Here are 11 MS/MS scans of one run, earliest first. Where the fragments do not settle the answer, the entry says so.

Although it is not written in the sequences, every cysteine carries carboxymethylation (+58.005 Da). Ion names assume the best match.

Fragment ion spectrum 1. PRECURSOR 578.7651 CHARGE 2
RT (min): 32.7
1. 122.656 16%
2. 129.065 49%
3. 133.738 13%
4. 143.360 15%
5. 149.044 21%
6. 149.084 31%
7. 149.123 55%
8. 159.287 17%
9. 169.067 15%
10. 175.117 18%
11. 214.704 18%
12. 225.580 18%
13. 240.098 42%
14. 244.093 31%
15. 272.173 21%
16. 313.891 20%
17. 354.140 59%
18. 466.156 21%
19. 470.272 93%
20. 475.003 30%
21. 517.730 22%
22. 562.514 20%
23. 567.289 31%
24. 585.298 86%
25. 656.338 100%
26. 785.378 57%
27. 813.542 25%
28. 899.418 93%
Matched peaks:
m/z 175.117: y1
m/z 272.173: y2
m/z 470.272: y4
m/z 585.298: y5
m/z 656.338: y6
m/z 785.378: y7
m/z 899.418: y8
m/z 567.289: y5-H2O
m/z 240.098: b2-H2O
m/z 354.140: b3-H2O
m/z 244.093: int NE
Rank 1: EQNEAS(fo)PTPR, probability 0.90
PTMs: formylation on S6
Calculated mass: 1155.5156 Da
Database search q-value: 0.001
Measured neutral mass: 1155.516 Da

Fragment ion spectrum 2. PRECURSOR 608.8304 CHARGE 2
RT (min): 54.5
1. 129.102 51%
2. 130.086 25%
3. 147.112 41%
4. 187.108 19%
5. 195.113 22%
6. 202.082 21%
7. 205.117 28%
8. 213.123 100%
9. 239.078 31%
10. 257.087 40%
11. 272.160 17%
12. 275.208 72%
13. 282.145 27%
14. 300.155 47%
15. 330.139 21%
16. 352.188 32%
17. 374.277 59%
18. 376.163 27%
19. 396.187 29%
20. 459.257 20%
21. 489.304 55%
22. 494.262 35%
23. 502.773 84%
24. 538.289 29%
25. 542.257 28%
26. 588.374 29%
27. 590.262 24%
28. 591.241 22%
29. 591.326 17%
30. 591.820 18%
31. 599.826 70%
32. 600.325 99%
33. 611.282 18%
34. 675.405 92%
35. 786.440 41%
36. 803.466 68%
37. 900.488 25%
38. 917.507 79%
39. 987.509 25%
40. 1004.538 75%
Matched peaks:
m/z 147.112: y1
m/z 275.208: y2
m/z 374.277: y3
m/z 489.304: y4
m/z 588.374: y5
m/z 675.405: y6
m/z 803.466: y7
m/z 917.507: y8
m/z 459.257: y8++
m/z 1004.538: y9
m/z 502.773: y9++
m/z 538.289: y10++
m/z 213.123: b2
m/z 300.155: b3
m/z 542.257: b5
m/z 129.102: y1-H2O
m/z 130.086: y1-NH3
m/z 786.440: y7-NH3
m/z 900.488: y8-NH3
m/z 987.509: y9-NH3
m/z 494.262: y9-NH3++
m/z 195.113: b2-H2O
m/z 282.145: b3-H2O
m/z 396.187: b4-H2O
m/z 611.282: b6-H2O
m/z 272.160: a3
m/z 599.826: parent-H2O++
m/z 187.108: int SV
m/z 202.082: int SN
m/z 330.139: int SNQ
m/z 600.325: parent-H2O++ 13C
Rank 1: (fo)-IASNQSVDVKK, probability 0.90
PTMs: formylation on the N-terminus
Calculated mass: 1215.6459 Da
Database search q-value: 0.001
Measured neutral mass: 1215.646 Da

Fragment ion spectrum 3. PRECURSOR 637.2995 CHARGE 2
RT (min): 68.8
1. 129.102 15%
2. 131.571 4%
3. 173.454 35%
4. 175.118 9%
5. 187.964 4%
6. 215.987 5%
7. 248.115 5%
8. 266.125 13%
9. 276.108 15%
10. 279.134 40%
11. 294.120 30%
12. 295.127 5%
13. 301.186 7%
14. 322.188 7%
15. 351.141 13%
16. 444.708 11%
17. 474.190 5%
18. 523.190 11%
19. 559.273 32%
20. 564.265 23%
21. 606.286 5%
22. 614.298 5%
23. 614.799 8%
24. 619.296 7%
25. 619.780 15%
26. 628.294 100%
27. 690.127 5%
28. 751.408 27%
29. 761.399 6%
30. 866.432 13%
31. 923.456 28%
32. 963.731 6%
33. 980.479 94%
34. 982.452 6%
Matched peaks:
m/z 175.118: y1
m/z 322.188: y2
m/z 751.408: y6
m/z 866.432: y7
m/z 923.456: y8
m/z 980.479: y9
m/z 559.273: y10++
m/z 294.120: b2
m/z 351.141: b3
m/z 523.190: b5
m/z 276.108: b2-H2O
m/z 266.125: a2
m/z 628.294: parent-H2O++
Rank 1: (fo)-QHGGDLTNTFR, probability 0.90
PTMs: formylation on the N-terminus
Calculated mass: 1272.5847 Da
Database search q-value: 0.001
Measured neutral mass: 1272.584 Da

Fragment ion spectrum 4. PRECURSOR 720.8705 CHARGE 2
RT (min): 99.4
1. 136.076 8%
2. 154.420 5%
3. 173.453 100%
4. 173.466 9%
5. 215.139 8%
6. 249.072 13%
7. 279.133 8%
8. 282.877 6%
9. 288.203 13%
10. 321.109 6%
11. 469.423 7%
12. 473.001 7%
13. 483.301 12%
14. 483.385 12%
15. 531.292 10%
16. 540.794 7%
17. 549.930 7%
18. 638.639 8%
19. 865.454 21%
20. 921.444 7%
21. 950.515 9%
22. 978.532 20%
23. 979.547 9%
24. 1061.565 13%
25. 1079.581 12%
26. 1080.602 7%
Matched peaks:
m/z 249.072: y2
m/z 865.454: b8
m/z 978.532: b9
m/z 1079.581: b10
m/z 1061.565: b10-H2O
m/z 531.292: b10-H2O++
Rank 1: GPRPQTS(fo)LLTLDD, probability 0.20 / (fo)-GPRPQTSLLTLDD, probability 0.10 / GPRPQT(fo)SLLTLDD, probability 0.05
Too few site-determining ions to place the modification firmly.
Measured neutral mass: 1439.726 Da

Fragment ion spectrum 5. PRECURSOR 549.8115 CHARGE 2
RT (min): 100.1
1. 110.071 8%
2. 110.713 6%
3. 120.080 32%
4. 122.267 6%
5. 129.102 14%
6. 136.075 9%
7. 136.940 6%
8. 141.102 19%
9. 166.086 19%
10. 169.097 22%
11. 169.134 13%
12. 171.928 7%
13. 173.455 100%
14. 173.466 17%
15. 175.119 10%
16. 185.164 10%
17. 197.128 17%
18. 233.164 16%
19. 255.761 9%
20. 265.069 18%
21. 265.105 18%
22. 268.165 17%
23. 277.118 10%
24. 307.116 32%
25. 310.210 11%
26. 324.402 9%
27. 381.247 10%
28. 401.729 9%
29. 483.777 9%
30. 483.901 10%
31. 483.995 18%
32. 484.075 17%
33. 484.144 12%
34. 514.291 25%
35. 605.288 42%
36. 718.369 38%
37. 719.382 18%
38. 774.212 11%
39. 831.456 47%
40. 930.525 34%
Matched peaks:
m/z 175.119: y1
m/z 605.288: y5
m/z 718.369: y6
m/z 831.456: y7
m/z 930.525: y8
m/z 514.291: y9++
m/z 169.097: b2
m/z 268.165: b3
m/z 381.247: b4
m/z 141.102: a2
m/z 310.210: int PVL
Rank 1: APVLLS(fo)SLDR, probability 0.45 / APVLLSS(fo)LDR, probability 0.40
Too few site-determining ions to place the modification firmly.
Measured neutral mass: 1097.608 Da

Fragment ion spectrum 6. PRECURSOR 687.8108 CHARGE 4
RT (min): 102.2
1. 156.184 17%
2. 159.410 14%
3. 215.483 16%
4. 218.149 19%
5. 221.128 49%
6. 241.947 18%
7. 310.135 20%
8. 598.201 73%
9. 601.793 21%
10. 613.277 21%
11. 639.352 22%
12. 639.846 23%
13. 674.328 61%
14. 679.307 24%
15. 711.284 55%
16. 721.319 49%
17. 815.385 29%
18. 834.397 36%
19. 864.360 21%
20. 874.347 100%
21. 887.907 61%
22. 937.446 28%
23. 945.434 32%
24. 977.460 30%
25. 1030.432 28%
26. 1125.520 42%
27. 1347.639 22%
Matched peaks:
m/z 598.201: y4
m/z 711.284: y5
m/z 874.347: y6
m/z 1030.432: y8
m/z 1347.639: b12
m/z 674.328: b12++
m/z 887.907: b17++
m/z 937.446: b18++
m/z 601.793: b11-NH3++
Rank 1: HQGSELHFPSVQPSDAGVYICTCR at M+1, probability 0.90
PTMs: only the fixed ones
Calculated mass: 2746.2115 Da
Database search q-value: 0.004
Measured neutral mass: 2747.214 Da (M+1 peak)

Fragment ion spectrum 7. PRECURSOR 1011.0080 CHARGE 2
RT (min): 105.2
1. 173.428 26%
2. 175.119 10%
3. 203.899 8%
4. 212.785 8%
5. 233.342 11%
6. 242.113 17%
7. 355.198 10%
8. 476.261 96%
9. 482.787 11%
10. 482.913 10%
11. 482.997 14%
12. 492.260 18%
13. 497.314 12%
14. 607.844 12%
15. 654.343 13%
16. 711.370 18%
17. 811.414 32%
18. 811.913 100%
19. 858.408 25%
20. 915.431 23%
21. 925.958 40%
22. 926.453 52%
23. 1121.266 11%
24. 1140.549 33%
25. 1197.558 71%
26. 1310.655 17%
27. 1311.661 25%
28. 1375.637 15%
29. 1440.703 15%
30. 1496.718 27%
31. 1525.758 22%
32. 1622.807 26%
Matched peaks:
m/z 175.119: y1
m/z 476.261: y4
m/z 858.408: y8
m/z 915.431: y9
m/z 1140.549: y11
m/z 1197.558: y12
m/z 1310.655: y13
m/z 1496.718: y15
m/z 925.958: y19++
m/z 711.370: b8
m/z 242.113: int P(ox)GA
m/z 355.198: int LP(ox)GA
m/z 926.453: y19++ 13C
m/z 1311.661: y13 13C
Rank 1: GLP(ox)GALGEIGPQGPP(ox)GDPGFR, probability 0.35
Measured neutral mass: 2020.001 Da

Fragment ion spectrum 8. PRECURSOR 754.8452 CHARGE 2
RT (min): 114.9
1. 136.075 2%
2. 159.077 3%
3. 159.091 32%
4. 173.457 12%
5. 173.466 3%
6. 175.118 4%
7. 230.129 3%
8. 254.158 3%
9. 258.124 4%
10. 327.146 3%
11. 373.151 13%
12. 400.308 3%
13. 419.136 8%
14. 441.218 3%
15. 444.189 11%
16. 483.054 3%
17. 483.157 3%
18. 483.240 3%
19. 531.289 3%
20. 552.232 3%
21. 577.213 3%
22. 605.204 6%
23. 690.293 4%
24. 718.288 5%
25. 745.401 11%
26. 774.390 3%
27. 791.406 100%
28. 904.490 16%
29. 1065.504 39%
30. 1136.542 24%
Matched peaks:
m/z 175.118: y1
m/z 531.289: y4
m/z 791.406: y6
m/z 904.490: y7
m/z 1065.504: y8
m/z 1136.542: y9
m/z 373.151: b3
m/z 444.189: b4
m/z 605.204: b5
m/z 718.288: b6
m/z 159.077: a2
m/z 690.293: a6
m/z 230.129: int WA-CO
m/z 258.124: int WA
m/z 419.136: int WAC
m/z 136.075: Y immonium
m/z 159.091: W immonium
Rank 1: GEWACIPYS(fo)QLR, probability 0.85
PTMs: formylation on S9
Calculated mass: 1507.6766 Da
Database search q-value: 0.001
Measured neutral mass: 1507.676 Da

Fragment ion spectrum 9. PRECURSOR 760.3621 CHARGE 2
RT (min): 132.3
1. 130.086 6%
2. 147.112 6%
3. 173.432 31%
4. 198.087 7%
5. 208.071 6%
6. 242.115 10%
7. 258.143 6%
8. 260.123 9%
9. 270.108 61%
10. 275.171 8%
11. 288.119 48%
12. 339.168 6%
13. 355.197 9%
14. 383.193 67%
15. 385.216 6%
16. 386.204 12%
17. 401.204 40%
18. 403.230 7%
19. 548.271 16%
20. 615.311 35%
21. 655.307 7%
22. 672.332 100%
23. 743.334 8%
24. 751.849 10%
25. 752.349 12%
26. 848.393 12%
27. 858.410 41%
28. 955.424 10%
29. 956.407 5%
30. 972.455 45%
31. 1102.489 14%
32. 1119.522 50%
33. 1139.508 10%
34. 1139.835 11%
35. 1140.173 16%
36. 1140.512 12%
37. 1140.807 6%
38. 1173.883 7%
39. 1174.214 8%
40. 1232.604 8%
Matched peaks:
m/z 147.112: y1
m/z 275.171: y2
m/z 403.230: y3
m/z 615.311: y5
m/z 672.332: y6
m/z 858.410: y7
m/z 972.455: y8
m/z 1119.522: y9
m/z 1232.604: y10
m/z 288.119: b3
m/z 401.204: b4
m/z 548.271: b5
m/z 848.393: b7
m/z 130.086: y1-NH3
m/z 258.143: y2-NH3
m/z 386.204: y3-NH3
m/z 655.307: y6-NH3
m/z 955.424: y8-NH3
m/z 1102.489: y9-NH3
m/z 270.108: b3-H2O
m/z 383.193: b4-H2O
m/z 260.123: a3
m/z 751.849: parent-NH3++
m/z 752.349: parent-NH3++ 13C
Rank 1: (fo)-TGTLFNWGPDQQK, probability 0.85
PTMs: formylation on the N-terminus
Calculated mass: 1518.7103 Da
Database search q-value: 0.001
Measured neutral mass: 1518.710 Da

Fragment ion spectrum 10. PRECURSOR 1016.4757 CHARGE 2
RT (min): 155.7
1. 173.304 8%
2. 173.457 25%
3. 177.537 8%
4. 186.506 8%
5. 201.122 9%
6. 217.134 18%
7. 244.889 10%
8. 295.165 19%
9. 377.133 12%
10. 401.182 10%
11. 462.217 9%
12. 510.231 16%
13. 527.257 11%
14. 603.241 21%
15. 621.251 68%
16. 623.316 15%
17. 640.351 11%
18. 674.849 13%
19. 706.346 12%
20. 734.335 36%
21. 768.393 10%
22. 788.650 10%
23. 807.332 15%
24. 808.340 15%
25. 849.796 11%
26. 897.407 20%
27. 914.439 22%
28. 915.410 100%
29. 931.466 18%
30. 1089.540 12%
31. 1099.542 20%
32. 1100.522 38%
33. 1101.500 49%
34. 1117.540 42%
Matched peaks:
m/z 295.165: y2
m/z 915.410: y8
m/z 1101.500: y9
m/z 527.257: b6
m/z 640.351: b7
m/z 768.393: b8
m/z 931.466: b9
m/z 1117.540: b10
m/z 897.407: y8-H2O
m/z 510.231: b6-NH3
m/z 623.316: b7-NH3
m/z 914.439: b9-NH3
m/z 1099.542: b10-H2O
m/z 1100.522: b10-NH3
m/z 377.133: int SSSD
m/z 621.251: int PFSSSD
Rank 1: LGGNGQLQYWPFSSSDLY, probability 0.90
PTMs: none
Calculated mass: 2030.9374 Da
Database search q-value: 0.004
Measured neutral mass: 2030.937 Da
Termini: one end was not made by the enzyme

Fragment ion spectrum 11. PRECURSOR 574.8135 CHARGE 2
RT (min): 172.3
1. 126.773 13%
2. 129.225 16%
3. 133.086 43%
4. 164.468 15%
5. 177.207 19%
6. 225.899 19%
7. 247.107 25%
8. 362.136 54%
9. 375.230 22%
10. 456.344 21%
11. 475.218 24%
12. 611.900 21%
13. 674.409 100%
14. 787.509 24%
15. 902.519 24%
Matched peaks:
m/z 375.230: y3
m/z 674.409: y6
m/z 902.519: y8
m/z 247.107: b2
m/z 362.136: b3
m/z 475.218: b4
Rank 1: (fo)-FADIVSILDK, probability 0.40
Measured neutral mass: 1147.612 Da

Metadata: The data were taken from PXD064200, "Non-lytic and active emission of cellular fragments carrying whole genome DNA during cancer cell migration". This sample is of Mus musculus origin. Digestion enzyme: trypsin. What were the spectra measured on? Orbitrap Fusion.